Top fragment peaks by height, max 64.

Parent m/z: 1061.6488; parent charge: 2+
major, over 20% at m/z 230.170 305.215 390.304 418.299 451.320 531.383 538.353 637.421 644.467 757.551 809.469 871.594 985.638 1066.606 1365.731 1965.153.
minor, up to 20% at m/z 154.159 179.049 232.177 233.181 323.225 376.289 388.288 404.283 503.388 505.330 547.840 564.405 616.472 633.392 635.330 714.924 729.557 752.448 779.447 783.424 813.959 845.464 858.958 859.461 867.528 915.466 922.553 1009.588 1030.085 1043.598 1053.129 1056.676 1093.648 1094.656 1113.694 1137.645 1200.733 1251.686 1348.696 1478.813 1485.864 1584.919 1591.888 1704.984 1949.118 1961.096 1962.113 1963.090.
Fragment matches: intact tag 305.215, a1 390.304, b1 418.299, y1 451.320, a2 503.388, b2 531.383, y2 538.353, a3 616.472, y3 637.421, b3 644.467, a4 729.557, y4 752.448, b4 757.551, y5 809.469, b5 871.594, y6 922.553, b6 985.638, y7 1009.588, prec-NH3++ 1053.129, b7 1056.676, y8 1066.606, b8 1113.694, y9 1137.645, b9 1200.733, y10 1251.686, y11-NH3 1348.696, y11 1365.731, y12 1478.813, b12 1485.864, b13 1584.919, y13 1591.888, y14 1704.984
Proposed peptides:
1) (+304.21)-LLLINNAGSLGDVSK(+304.21): 90%
PTMs: a TMTpro tag on the N-terminus and a TMTpro tag on K15
Formula: C82[13C]14H166N20[15N]4O28
Calculated monoisotopic mass: 2121.2654 Da
Precursor error: +8.3 ppm
Share of listed intensity explained: 73%
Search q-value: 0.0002
From protein: Sepiapterin reductase (SPR, P35270)
Residues: 95-109
Protein's organism: Homo sapiens
Residues the ladder does not order: none

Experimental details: Host proteins cross-linked to influenza A haemagglutinin were knocked down by siRNA in A549 cells, and the effect on the host proteome and on haemagglutinin glycosylation after infection was measured. Full proteome and glycopeptide-enriched samples were TMT-labelled, pooled and pre-fractionated before LC-MS/MS; these runs are full-proteome fractions of one TMT set. Proteolytic enzyme: trypsin. Fragmentation type: HCD.